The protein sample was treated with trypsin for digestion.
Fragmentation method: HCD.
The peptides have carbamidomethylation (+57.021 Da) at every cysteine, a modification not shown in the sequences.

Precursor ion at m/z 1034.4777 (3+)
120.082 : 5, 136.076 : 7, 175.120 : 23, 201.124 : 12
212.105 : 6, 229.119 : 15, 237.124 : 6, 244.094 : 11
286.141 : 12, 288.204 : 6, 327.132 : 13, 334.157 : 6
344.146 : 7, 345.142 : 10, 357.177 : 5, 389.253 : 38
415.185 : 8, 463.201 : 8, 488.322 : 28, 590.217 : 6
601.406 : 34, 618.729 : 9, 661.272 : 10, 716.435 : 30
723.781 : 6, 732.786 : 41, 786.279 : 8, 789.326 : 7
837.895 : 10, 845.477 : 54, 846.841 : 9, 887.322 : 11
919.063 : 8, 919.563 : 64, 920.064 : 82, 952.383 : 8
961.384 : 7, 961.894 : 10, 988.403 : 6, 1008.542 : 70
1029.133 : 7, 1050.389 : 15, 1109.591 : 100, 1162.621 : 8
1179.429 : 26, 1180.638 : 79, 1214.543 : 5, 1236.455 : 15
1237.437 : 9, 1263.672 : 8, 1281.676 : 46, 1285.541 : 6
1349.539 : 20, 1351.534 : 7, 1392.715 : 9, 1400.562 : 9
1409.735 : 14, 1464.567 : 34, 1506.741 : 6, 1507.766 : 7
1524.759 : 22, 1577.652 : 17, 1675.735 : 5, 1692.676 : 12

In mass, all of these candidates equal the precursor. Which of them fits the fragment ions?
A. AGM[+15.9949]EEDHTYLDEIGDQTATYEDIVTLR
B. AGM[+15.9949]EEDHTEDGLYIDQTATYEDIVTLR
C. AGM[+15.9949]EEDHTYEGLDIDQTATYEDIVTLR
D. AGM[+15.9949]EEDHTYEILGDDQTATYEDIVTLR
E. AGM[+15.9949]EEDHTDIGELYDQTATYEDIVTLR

C fits best. The b and y ion matches total 21 for A, 22 for B, 27 for C, 23 for D and 20 for E.

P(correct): 99%
Peak annotations: imm. Y at 136.076, y1 at 175.120, int(VT) at 201.124, b3-CH4SO at 212.105, int(LD) at 229.119, int(DQ) at 244.094, int(GLD) at 286.141, y2 at 288.204, int(DQT-H2O) at 327.132, int(DID) at 344.146, int(DQT) at 345.142, int(IDQ) at 357.177, y3 at 389.253, int(EGLD) at 415.185, y4 at 488.322, b10^2+ at 590.217, y5 at 601.406, b11^2+ at 618.729, y6 at 716.435, b13-H2O^2+ at 723.781, b13^2+ at 732.786, b7 at 786.279, b14^2+ at 789.326, y7 at 845.477, b15^2+ at 846.841, b8 at 887.322, b17-H2O^2+ at 952.383, b18-NH3^2+ at 988.403, y8 at 1008.542, b9 at 1050.389, y9 at 1109.591, y10-H2O at 1162.621, b10 at 1179.429, y10 at 1180.638, b11 at 1236.455, y11-H2O at 1263.672, y11 at 1281.676, b12-CH4SO at 1285.541, b12 at 1349.539, y12-NH3 at 1392.715, b13-CH4SO at 1400.562, y12 at 1409.735, b13 at 1464.567, y13-H2O at 1506.741, y13 at 1524.759, b14 at 1577.652, b15 at 1692.676